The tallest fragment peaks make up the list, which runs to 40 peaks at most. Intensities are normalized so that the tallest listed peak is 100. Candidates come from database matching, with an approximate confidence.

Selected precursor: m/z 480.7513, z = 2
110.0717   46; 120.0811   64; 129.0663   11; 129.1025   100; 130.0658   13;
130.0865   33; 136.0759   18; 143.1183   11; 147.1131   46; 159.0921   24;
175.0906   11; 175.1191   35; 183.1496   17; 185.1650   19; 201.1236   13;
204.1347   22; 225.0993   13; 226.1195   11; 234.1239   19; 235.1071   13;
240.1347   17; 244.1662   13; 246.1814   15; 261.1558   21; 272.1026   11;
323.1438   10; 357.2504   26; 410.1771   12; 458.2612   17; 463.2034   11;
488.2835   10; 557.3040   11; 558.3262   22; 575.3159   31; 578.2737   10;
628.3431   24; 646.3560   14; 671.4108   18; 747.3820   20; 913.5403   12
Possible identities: no confident match
Measured neutral mass: 959.488 Da

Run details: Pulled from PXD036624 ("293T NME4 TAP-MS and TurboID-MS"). The sample was prepared from Homo sapiens. Experimental condition: strain: HEK293T; material: cells; treatment: bait: NME4. Proteins were proteolysed with trypsin. MS/MS on Q Exactive HF, fragmentation by HCD.